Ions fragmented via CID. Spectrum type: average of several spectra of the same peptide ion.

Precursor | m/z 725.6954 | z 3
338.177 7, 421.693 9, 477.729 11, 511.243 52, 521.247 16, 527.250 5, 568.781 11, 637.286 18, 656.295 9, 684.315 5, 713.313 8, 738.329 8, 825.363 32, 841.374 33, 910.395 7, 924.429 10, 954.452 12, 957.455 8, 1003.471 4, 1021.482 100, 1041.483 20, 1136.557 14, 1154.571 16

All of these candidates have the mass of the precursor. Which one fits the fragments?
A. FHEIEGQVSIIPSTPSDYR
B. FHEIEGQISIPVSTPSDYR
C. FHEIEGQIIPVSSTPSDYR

B; FHEIEGQISIPVSTPSDYR.

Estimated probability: 0.99
Matched peaks: 338.177 -> y2+, 477.729 -> b8++, 511.243 -> y9++, 521.247 -> b9++, 527.250 -> b4+, 568.781 -> b10-H2O++, 637.286 -> y5+, 656.295 -> b5+, 713.313 -> b6+, 738.329 -> y6+, 825.363 -> y7+, 841.374 -> b7+, 924.429 -> y8+, 954.452 -> b8+, 1003.471 -> y9-H2O+, 1021.482 -> y9+, 1041.483 -> b9+, 1136.557 -> b10-H2O+, 1154.571 -> b10+